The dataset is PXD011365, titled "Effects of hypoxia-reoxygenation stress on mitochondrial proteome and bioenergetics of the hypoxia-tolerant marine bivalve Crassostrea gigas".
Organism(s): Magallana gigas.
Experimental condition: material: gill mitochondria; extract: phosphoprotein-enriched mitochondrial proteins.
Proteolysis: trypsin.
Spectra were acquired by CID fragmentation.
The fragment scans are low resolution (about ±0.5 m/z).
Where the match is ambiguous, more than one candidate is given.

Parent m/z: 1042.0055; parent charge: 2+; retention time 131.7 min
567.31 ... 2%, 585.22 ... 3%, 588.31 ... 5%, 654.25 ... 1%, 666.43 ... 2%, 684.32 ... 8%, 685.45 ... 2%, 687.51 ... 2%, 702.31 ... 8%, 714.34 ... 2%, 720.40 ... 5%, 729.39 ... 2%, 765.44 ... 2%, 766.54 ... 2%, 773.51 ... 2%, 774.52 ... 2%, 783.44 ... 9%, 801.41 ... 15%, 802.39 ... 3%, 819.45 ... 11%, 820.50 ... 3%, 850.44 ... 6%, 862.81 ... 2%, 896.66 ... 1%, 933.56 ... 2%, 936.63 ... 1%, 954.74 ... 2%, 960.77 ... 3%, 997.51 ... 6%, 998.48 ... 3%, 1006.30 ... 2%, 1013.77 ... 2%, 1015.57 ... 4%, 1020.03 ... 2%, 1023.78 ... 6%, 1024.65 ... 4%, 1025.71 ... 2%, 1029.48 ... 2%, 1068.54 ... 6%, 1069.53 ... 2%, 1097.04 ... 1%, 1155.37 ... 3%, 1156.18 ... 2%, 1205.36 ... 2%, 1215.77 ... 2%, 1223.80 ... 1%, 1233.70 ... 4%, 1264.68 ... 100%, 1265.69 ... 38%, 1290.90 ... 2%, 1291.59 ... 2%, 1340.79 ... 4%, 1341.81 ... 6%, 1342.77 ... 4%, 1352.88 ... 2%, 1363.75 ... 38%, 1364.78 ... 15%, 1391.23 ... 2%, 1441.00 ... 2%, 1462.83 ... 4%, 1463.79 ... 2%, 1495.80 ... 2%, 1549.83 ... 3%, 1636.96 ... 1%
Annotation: 588.31 y4, 850.44 y6 +YV, 1264.68 y10, 1363.75 y11 +V, 1462.83 y12 +V, 1549.83 y13 +S, 720.40 b7, 819.45 b8 +V, 1015.57 b10 +PV, 1233.70 b12 +AF, 1495.80 b14 +YV, 702.31 b7-H2O, 801.41 b8-H2O, 820.50 b8 isotope, 1265.69 y10 isotope, 1364.78 y11 isotope, 1463.79 y12 isotope
Best match: TSEESSVVPVAFYVYYSR [very strong]
Molecular formula: C96H139N21O31
Cleavages seen: 7 of 17
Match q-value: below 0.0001
Protein: C1q domain-containing protein (A0A8W8JHM7)
Residues: 29-46
Protein's organism: Magallana gigas
Observed mass: 2081.996 Da
Order not fixed by the main ion series: T1-S5, P9-V10, A11-F12, Y13-V14, Y15-R18